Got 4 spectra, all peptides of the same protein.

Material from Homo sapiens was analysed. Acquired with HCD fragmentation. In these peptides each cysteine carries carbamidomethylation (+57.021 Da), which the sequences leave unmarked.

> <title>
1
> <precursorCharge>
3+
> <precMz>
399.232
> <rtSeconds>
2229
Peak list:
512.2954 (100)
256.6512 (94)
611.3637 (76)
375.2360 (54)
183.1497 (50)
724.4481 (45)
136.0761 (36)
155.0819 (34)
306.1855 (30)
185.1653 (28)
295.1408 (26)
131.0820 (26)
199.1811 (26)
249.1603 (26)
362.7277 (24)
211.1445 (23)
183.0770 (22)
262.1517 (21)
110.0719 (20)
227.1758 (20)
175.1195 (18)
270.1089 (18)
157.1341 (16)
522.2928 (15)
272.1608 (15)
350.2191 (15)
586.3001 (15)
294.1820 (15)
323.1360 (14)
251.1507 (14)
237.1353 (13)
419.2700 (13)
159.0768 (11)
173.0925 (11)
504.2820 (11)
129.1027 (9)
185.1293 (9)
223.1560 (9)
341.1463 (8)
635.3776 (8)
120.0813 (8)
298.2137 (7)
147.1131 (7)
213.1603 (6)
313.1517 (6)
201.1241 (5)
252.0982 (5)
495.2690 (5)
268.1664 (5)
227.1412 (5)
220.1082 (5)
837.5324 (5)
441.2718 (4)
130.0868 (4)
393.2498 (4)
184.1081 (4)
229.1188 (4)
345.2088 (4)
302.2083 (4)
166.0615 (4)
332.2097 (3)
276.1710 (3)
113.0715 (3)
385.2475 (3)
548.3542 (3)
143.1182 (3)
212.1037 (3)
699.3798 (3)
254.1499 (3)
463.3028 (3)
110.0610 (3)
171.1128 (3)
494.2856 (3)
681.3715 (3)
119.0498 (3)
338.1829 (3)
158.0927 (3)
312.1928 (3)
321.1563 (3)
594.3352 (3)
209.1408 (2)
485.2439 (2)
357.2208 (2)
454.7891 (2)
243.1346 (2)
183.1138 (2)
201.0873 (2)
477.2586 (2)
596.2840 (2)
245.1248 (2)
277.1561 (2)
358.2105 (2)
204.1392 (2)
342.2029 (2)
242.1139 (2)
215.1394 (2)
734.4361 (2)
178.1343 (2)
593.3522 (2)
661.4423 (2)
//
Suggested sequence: EASAILVHLSR - 99%
Peak labels:
175.1195,y1+
262.1517,y2+
375.2360,y3+
512.2954,y4+
256.6512,y4++
611.3637,y5+
306.1855,y5++
724.4481,y6+
362.7277,y6++
837.5324,y7+
419.2700,y7++
454.7891,y8++
201.0873,b2+
158.0927,y1-NH3+
245.1248,y2-NH3+
358.2105,y3-NH3+
494.2856,y4-H2O+
495.2690,y4-NH3+
593.3522,y5-H2O+
594.3352,y5-NH3+
183.0770,b2-H2O+
270.1089,b3-H2O+
341.1463,b4-H2O+
173.0925,a2+
131.0820,internal AS-CO
157.1341,internal AI-CO
159.0768,internal AS
183.1138,internal LS-H2O
185.1293,internal AI
185.1653,internal LV-CO
199.1811,internal IL-CO
201.1241,internal LS
209.1408,internal VH-CO
213.1603,internal LV
223.1560,internal HL-CO
227.1758,internal IL
237.1353,internal VH
251.1507,internal HL
254.1499,internal SAI-H2O
272.1608,internal SAI
298.2137,internal AIL
338.1829,internal HLS
350.2191,internal LVH
385.2475,internal SAIL
463.3028,internal ILVH
110.0719,imm(H)

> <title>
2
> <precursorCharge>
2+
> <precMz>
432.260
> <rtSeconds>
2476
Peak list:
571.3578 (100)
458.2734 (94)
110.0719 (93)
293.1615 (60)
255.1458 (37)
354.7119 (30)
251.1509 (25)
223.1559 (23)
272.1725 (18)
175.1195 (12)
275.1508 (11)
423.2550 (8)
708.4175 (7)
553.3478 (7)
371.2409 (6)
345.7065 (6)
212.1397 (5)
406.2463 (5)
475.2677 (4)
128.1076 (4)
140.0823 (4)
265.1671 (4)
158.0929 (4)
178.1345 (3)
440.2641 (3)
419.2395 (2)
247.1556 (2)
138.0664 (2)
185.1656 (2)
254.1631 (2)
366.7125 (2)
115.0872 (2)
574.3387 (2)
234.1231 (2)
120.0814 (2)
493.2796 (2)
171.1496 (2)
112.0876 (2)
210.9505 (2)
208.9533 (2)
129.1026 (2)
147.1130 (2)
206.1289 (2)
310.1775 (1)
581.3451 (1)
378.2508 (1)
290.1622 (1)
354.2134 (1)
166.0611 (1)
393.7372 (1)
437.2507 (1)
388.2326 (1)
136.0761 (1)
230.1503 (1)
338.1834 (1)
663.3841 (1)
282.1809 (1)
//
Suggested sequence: [Acetyl]-LHLSVPR - 99%
Peak labels:
175.1195,y1+
272.1725,y2+
371.2409,y3+
458.2734,y4+
571.3578,y5+
708.4175,y6+
354.7119,y6++
293.1615,b2+
406.2463,b3+
493.2796,b4+
158.0929,y1-NH3+
254.1631,y2-H2O+
255.1458,y2-NH3+
354.2134,y3-NH3+
440.2641,y4-H2O+
553.3478,y5-H2O+
345.7065,y6-H2O++
275.1508,b2-H2O+
388.2326,b3-H2O+
475.2677,b4-H2O+
574.3387,b5-H2O+
128.1076,a1+
265.1671,a2+
378.2508,a3+
423.2550,parent-H2O++
223.1559,internal HL-CO
251.1509,internal HL
338.1834,internal HLS
437.2507,internal HLSV
110.0719,imm(H)
112.0876,imm(R-NH3)

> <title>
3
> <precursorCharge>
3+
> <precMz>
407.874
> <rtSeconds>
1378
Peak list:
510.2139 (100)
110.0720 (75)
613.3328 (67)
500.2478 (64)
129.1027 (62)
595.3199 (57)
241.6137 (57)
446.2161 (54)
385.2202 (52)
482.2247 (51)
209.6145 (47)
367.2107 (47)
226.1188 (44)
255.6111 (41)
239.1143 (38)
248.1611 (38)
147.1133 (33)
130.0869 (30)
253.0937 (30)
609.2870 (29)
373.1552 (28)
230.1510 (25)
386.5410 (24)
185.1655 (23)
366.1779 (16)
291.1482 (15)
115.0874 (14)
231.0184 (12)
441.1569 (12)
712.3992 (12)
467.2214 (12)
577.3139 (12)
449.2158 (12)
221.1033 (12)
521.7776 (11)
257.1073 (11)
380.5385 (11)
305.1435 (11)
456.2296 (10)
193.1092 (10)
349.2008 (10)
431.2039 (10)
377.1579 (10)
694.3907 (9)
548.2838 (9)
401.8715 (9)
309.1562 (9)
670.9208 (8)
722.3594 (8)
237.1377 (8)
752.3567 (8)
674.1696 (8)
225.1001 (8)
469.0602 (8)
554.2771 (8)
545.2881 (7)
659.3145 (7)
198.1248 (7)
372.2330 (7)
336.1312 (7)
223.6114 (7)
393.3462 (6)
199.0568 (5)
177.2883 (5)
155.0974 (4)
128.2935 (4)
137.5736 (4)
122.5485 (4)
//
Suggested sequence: PQM[Oxidation]HVIDHTK - 99%
Peak labels:
147.1133,y1+
248.1611,y2+
385.2202,y3+
500.2478,y4+
613.3328,y5+
712.3992,y6+
226.1188,b2+
373.1552,b3+
510.2139,b4+
255.6111,b4++
609.2870,b5+
305.1435,b5++
129.1027,y1-H2O+
130.0869,y1-NH3+
230.1510,y2-H2O+
367.2107,y3-H2O+
595.3199,y5-H2O+
694.3907,y6-H2O+
309.1562,b3-CH4SO+
446.2161,b4-CH4SO+
545.2881,b5-CH4SO+
198.1248,a2+
386.5410,parent-CH4SO+++
401.8715,parent-H2O+++
221.1033,internal HT-H2O
225.1001,internal DH-CO
239.1143,internal HT
253.0937,internal DH
366.1779,internal IDH
110.0720,imm(H)

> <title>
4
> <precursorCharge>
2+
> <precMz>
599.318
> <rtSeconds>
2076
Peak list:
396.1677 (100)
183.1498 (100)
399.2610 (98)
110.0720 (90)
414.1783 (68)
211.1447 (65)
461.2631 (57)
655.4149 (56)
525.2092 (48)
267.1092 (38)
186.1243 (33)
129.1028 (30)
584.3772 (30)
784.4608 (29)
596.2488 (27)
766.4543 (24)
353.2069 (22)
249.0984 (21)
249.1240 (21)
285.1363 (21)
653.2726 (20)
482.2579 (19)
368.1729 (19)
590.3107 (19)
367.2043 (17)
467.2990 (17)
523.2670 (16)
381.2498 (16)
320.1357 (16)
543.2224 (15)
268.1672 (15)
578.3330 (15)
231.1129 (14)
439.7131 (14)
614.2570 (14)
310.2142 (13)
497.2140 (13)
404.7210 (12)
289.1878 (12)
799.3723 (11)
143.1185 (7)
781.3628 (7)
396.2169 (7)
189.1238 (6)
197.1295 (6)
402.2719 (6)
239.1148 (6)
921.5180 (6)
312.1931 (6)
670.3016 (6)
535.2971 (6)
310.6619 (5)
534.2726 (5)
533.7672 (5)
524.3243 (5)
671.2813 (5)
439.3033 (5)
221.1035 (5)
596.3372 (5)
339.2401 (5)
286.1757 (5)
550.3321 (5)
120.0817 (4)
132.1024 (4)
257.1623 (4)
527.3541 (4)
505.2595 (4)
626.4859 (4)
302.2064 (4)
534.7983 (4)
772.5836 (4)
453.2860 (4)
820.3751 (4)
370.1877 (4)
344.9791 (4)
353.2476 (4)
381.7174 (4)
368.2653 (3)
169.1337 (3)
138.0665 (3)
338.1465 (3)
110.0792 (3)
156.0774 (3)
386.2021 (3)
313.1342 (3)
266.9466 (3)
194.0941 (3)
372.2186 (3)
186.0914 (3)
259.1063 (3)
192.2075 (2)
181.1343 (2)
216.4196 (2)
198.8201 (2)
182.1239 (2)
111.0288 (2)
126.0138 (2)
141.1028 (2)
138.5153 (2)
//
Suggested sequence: EFHQ[Deamidated]AGKPIGL - 99%
Peak labels:
132.1024,y1+
189.1238,y2+
302.2064,y3+
399.2610,y4+
527.3541,y5+
584.3772,y6+
655.4149,y7+
784.4608,y8+
921.5180,y9+
461.2631,y9++
534.7983,y10++
414.1783,b3+
543.2224,b4+
614.2570,b5+
671.2813,b6+
799.3723,b7+
505.2595,b9++
533.7672,b10++
381.2498,y4-H2O+
259.1063,b2-H2O+
396.1677,b3-H2O+
525.2092,b4-H2O+
596.2488,b5-H2O+
653.2726,b6-H2O+
781.3628,b7-H2O+
439.7131,b8-H2O++
249.1240,a2+
590.3107,parent-H2O++
183.1498,internal PI-CO
186.1243,internal GK
211.1447,internal PI
239.1148,internal HQ[Deamidated]-CO
257.1623,internal AGK
267.1092,internal HQ[Deamidated]
268.1672,internal PIG
285.1363,internal FH
338.1465,internal HQ[Deamidated]A
339.2401,internal KPI
386.2021,internal Q[Deamidated]AGK
110.0720,imm(H)
120.0817,imm(F)
534.2726,b10++ 13C

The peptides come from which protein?
Glutamine amidotransferase-like class 1 domain-containing protein 3, mitochondrial (GATD3, P0DPI2).

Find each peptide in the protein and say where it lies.
LHLSVPR (34-40), EASAILVHLSR (62-72), PQMHVIDHTK (85-94), EFHQAGKPIGL (165-175).

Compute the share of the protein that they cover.
39 of 268 residues covered (15%).